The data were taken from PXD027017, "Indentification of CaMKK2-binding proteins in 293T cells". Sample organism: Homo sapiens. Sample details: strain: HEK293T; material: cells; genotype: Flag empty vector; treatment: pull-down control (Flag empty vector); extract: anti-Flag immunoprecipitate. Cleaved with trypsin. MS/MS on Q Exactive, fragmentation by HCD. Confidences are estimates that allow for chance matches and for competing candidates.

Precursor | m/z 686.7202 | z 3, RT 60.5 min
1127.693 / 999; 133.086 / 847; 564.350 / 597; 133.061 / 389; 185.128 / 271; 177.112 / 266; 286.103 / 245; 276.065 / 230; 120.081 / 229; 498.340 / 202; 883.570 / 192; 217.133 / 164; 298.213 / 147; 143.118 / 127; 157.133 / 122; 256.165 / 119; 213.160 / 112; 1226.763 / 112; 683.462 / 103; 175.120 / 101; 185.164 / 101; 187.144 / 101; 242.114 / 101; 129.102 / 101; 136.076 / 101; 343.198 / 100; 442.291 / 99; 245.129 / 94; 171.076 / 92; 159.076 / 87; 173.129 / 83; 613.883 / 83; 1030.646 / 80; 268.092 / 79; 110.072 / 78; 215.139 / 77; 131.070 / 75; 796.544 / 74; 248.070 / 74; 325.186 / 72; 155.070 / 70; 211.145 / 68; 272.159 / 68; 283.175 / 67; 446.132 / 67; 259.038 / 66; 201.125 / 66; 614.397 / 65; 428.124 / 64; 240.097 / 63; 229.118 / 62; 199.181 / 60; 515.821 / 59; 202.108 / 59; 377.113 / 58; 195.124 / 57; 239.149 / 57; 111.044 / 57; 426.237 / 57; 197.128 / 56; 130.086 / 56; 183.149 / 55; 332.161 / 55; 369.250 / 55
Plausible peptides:
#1 DC[Carbamidomethyl]TSALALVPFSIK[Carbamidomethyl]PLLR (probable)
Modifications: carbamidomethylation on C2 and carbamidomethylation on K14
Theoretical neutral mass: 2057.1343 Da
Mass error: +2.2 ppm
Explained intensity: 44%
Bonds covered: 10 of 17
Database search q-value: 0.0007
Protein match: Mitochondrial import receptor subunit TOM34 (TOMM34, Q15785)
Marked peaks: 1127.693 = y9, 564.350 = y9^2+, 276.065 = b2, 120.081 = Imm-F, 498.340 = y4, 883.570 = y7, 298.213 = LAL internal, 256.165 = ALA internal, 1226.763 = y10, 683.462 = y5, 175.120 = y1, 343.198 = SALA internal, 442.291 = y7^2+, 613.883 = y10^2+, 1030.646 = y8, 796.544 = y6, 248.070 = a2, 272.159 = SAL internal, 446.132 = b4-H2O, 515.821 = y8^2+, 377.113 = b3, 332.161 = PFS internal, 369.250 = ALAL internal